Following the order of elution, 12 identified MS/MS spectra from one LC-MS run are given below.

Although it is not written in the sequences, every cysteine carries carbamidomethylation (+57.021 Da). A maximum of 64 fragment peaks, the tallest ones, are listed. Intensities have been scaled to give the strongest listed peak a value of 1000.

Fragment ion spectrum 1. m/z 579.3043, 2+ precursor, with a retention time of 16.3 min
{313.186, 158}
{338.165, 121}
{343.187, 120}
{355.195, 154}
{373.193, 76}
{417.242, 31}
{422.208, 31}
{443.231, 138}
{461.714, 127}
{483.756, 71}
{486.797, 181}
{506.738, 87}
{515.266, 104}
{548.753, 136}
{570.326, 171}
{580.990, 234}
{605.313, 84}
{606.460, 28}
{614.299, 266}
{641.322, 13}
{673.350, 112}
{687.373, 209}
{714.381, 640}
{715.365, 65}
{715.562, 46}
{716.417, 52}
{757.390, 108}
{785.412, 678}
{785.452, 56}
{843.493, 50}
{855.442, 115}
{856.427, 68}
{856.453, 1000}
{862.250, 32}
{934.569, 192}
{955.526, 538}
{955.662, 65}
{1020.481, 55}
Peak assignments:
714.381 → y8
856.453 → y10
955.526 → y11
373.193 → b4
355.195 → y3-H2O
Top candidate: AMVAAGAAAAEPK (prob. 0.90)
Bond coverage: 4 of 12
Order taken from the database: A1-M2, G6-K13

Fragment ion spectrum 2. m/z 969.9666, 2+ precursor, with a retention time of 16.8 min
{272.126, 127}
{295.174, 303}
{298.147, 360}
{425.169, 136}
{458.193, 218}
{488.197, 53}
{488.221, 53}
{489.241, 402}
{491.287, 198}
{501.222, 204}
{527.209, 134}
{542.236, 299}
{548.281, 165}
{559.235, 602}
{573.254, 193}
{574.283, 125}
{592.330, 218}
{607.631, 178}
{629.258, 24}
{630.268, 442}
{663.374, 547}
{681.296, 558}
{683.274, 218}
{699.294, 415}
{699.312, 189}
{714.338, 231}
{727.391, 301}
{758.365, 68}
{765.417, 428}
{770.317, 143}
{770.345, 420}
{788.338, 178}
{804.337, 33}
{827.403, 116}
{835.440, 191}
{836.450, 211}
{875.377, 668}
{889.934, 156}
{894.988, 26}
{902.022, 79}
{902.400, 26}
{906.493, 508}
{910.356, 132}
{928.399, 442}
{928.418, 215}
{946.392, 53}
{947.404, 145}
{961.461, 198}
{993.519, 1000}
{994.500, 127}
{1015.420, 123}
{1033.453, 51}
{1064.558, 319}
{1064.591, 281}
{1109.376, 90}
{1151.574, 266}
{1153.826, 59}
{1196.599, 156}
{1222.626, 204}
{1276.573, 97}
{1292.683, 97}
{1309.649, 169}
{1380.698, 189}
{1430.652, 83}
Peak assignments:
491.287 → y5
592.330 → y6
663.374 → y7
835.440 → y9
906.493 → y10
993.519 → y11
1064.558 → y12
1151.574 → y13
1222.626 → y14
1309.649 → y15
1380.698 → y16
559.235 → b6
630.268 → b7
788.338 → b9
875.377 → b10
1033.453 → b12
1276.573 → b15
889.934 → y20-H2O++
699.294 → b8-H2O
770.345 → b9-H2O
928.399 → b11-H2O
1015.420 → b12-H2O
1430.652 → b17-H2O
961.461 → p-NH3++
272.126 → AEA internal
Top candidate: AATDAEASASASAATATATTAK (prob. 0.99)
Bond coverage: 11 of 21
Order taken from the database: A1-E6, A14-T15, A18-K22

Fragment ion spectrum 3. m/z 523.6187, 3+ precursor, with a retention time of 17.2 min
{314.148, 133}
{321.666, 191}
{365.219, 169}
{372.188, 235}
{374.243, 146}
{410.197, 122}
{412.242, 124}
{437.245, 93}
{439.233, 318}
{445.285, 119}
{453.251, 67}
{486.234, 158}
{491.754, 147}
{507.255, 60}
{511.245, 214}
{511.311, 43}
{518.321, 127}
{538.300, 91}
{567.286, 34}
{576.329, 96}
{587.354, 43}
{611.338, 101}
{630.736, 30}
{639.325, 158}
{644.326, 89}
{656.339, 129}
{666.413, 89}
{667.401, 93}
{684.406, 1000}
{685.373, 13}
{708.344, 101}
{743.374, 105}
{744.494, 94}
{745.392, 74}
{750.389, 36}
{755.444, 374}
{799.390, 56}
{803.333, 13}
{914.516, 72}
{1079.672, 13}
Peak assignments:
374.243 → y4
445.285 → y5
587.354 → y7
684.406 → y8
755.444 → y9
656.339 → b7
743.374 → b8
453.251 → b5-H2O
439.233 → PAAAGA internal
Top candidate: QLASAGQSAAPAAAGAVK (prob. 0.90)
Bond coverage: 7 of 17
Order taken from the database: Q1-Q7, G15-K18

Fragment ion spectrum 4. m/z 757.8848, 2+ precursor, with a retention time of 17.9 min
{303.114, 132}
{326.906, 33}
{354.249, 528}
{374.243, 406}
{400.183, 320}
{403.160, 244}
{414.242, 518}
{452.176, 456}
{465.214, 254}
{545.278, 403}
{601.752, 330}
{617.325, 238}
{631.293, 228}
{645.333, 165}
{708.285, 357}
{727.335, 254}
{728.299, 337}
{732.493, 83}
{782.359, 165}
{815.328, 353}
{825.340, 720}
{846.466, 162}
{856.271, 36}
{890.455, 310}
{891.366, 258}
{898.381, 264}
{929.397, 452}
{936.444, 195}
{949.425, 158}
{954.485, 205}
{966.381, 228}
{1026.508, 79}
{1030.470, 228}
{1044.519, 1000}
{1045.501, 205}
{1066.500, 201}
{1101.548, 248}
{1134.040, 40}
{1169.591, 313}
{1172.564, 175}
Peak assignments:
374.243 → y3
890.455 → y8
1044.519 → y10
1101.548 → y11
1172.564 → y12
414.242 → b4
545.278 → y5-NH3
1026.508 → y10-H2O
936.444 → b10-NH3
303.114 → GMN internal
Top candidate: VDKAGPGDNVGMNIK (prob. 0.90)
Bond coverage: 5 of 14
Order taken from the database: V1-K3, P6-G7, D8-M12, N13-K15

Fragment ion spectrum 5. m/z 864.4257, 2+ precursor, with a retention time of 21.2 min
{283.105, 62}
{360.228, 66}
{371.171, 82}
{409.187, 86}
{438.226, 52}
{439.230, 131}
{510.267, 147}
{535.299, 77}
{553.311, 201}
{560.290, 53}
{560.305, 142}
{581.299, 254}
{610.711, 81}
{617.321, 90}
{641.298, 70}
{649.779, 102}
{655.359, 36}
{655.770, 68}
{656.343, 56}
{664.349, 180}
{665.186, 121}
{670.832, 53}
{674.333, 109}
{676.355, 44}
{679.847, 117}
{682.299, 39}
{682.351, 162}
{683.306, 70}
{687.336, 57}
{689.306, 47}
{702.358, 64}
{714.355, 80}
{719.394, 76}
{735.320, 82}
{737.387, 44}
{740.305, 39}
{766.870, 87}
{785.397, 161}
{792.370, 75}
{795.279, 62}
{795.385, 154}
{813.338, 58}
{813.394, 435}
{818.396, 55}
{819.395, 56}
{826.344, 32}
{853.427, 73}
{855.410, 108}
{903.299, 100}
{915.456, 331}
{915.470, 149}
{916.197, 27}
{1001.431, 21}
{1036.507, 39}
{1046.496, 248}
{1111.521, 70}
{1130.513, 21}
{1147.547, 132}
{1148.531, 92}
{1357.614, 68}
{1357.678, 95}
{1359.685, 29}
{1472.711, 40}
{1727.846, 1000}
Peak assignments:
560.305 → y5
617.321 → y6
818.396 → y9
915.456 → y10
1046.496 → y11
1147.547 → y12
1357.678 → y14
371.171 → b6
581.299 → b8
682.351 → b9
813.394 → b10
1111.521 → b14
656.343 → y7-H2O
1130.513 → y12-NH3
670.832 → y14-NH3++
664.349 → b9-H2O
795.385 → b10-H2O
553.311 → a8
785.397 → a10
855.410 → p-H2O++
1727.846 → p
819.395 → y9 iso1
Top candidate: AAGGGGPITMPSGGGSPTQK (prob. 0.90)
Bond coverage: 7 of 19
Order taken from the database: A1-G6, P7-I8, S12-G14, S16-K20

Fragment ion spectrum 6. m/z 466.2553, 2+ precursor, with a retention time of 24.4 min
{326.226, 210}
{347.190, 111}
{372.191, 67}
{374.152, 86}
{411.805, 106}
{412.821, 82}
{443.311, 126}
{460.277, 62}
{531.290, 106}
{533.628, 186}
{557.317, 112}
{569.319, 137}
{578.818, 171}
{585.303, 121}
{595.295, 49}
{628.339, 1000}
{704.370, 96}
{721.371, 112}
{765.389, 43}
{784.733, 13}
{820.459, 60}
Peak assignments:
531.290 → y5
628.339 → b7
Top candidate: GVFPGAVER (prob. 0.90)
Bond coverage: 2 of 8
Order taken from the database: G1-P4, G5-V7, E8-R9

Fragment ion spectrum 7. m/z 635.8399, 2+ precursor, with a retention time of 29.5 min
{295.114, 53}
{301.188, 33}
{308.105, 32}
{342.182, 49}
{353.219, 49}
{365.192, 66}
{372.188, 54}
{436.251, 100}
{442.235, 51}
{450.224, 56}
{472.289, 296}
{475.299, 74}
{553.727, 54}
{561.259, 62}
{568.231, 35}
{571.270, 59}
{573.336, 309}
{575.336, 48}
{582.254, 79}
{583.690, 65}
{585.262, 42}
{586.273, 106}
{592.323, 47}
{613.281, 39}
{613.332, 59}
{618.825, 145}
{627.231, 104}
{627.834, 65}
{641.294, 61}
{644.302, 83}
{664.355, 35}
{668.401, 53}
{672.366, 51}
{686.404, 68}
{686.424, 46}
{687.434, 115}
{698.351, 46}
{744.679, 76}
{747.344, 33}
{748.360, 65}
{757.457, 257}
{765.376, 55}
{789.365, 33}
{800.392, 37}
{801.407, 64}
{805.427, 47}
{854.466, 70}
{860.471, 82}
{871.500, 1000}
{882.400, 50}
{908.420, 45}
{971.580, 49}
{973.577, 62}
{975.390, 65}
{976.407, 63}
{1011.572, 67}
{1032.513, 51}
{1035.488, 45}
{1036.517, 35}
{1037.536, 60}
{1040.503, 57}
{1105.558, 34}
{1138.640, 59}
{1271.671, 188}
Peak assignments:
472.289 → y4
573.336 → y5
686.424 → y6
757.457 → y7
871.500 → y8
436.251 → y8++
585.262 → b7
698.351 → b8
668.401 → y6-H2O
854.466 → y8-NH3
568.231 → b7-NH3
Top candidate: DAGGVNALTPSLR (prob. 0.90)
Bond coverage: 5 of 12
Order taken from the database: D1-V5, P10-R13

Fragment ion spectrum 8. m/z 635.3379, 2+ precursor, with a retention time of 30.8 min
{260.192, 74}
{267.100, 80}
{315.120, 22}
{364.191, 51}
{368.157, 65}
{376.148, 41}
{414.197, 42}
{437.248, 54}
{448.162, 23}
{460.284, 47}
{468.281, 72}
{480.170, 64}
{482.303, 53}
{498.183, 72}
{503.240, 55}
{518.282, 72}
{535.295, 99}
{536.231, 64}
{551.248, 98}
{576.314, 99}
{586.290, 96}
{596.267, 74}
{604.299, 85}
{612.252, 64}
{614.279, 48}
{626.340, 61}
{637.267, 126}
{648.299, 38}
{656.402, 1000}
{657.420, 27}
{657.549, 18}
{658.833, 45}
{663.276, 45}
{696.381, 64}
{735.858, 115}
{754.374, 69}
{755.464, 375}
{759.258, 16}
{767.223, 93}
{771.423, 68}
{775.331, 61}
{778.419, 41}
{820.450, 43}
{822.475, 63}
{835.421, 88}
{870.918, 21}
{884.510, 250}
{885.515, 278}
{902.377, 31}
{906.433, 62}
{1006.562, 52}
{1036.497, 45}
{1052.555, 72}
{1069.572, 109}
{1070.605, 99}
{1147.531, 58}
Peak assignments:
260.192 → y2
656.402 → y6
755.464 → y7
884.510 → y8
1069.572 → y10
535.295 → y10++
614.279 → b6
1052.555 → y10-NH3
368.157 → b4-H2O
498.183 → b5-NH3
596.267 → b6-H2O
626.340 → p-H2O++
414.197 → GQEV internal
885.515 → y8 iso1
Top candidate: EAGQEVPADLLK (prob. 0.90)
Bond coverage: 5 of 11
Order taken from the database: E1-A2, G3-Q4, P7-L10, L11-K12

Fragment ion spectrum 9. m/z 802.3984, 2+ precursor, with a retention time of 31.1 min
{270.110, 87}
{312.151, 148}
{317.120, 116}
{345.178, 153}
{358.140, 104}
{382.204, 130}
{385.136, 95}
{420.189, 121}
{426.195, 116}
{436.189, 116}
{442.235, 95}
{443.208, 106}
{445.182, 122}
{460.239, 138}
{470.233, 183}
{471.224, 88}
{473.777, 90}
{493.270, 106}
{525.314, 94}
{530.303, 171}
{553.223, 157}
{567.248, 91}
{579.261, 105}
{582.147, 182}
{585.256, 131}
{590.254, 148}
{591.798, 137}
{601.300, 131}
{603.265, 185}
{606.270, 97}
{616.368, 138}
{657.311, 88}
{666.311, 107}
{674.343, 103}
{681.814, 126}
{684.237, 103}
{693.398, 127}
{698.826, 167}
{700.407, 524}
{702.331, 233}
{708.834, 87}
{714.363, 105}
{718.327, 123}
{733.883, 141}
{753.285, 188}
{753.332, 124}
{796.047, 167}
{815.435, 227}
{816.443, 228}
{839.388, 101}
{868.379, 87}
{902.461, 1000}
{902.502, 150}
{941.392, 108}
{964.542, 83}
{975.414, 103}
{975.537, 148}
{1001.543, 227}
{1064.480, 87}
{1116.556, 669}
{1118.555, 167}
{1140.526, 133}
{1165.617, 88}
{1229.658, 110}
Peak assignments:
530.303 → y5
700.407 → y7
815.435 → y8
902.461 → y9
1001.543 → y10
1116.556 → y11
1229.658 → y12
603.265 → b6
702.331 → b7
714.363 → y14-H2O++
270.110 → b3-H2O
470.233 → b5-H2O
585.256 → b6-H2O
816.443 → y8 iso1
Top candidate: GTESIDVSDGLGANIR (prob. 0.90)
Bond coverage: 7 of 15
Order taken from the database: G1-S4, G10-L11, G12-R16

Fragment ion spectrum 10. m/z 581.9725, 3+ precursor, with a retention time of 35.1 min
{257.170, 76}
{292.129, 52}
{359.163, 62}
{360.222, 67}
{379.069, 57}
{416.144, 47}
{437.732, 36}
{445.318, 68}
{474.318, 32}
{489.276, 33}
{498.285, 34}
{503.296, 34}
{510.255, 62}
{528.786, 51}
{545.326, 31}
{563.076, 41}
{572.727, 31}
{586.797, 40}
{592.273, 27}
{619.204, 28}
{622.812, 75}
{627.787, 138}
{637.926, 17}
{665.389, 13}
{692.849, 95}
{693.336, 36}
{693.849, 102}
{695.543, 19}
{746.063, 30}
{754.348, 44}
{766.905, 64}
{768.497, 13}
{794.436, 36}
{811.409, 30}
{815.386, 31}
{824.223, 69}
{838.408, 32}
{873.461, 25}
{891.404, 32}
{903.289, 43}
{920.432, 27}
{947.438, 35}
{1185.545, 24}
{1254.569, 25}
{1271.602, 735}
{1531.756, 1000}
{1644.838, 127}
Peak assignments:
873.461 → y7
1271.602 → y11
692.849 → y12++
1531.756 → y13
1644.838 → y14
1254.569 → y11-NH3
627.787 → y11-NH3++
416.144 → ADDN internal
Top candidate: VLFLPADDNRDAELR (prob. 0.90)
Bond coverage: 5 of 14
Order taken from the database: P5-D8, N9-R15

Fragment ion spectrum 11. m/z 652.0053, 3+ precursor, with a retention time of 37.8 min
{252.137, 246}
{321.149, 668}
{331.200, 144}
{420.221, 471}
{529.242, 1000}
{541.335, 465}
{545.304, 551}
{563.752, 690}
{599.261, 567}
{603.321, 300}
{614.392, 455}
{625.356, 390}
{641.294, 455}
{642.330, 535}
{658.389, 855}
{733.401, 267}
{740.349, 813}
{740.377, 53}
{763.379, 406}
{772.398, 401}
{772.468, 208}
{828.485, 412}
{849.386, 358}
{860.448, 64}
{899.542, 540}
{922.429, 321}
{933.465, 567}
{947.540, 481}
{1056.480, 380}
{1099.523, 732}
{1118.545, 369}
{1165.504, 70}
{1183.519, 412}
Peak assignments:
545.304 → y5
658.389 → y6
828.485 → y8
899.542 → y9
641.294 → b6
321.149 → b6++
740.349 → b7
563.752 → b11++
1183.519 → b12
1165.504 → b12-H2O
Top candidate: HTTTAEVDEAAGLIVAEAR (prob. 0.90)
Bond coverage: 7 of 18
Order taken from the database: H1-E6, D8-A10, V15-R19

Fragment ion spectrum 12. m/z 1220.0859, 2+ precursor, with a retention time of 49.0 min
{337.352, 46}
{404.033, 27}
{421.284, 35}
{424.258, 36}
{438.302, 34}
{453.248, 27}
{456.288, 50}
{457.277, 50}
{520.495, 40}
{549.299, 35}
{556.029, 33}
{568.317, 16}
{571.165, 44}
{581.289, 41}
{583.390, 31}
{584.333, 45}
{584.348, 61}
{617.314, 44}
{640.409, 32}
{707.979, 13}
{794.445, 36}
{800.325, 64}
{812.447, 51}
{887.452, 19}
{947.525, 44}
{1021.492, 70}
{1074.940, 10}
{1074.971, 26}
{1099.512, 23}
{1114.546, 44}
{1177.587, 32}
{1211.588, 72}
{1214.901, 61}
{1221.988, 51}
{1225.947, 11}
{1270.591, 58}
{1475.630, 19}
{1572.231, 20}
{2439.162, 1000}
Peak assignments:
583.390 → y5
640.409 → y6
947.525 → y9
1177.587 → y11
584.333 → b6
812.447 → b8
1099.512 → b11
453.248 → b5-H2O
794.445 → b8-H2O
2439.162 → p
Top candidate: QSIAALLDDGDYDDGSYGPVLVR (prob. 0.90)
Bond coverage: 7 of 22
Order taken from the database: Q1-L6, L7-D8, D9-D11, G15-Y17, P19-R23

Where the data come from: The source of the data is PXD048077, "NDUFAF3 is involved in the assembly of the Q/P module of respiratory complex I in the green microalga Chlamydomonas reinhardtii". This sample is of Chlamydomonas reinhardtii origin. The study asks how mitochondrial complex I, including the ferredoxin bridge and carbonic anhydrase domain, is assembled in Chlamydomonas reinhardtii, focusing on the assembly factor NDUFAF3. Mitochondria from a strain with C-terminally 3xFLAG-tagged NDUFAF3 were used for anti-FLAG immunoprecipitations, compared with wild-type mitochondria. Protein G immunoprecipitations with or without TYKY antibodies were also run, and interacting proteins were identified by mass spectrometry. Proteins were proteolysed with trypsin. Acquired on Q Exactive.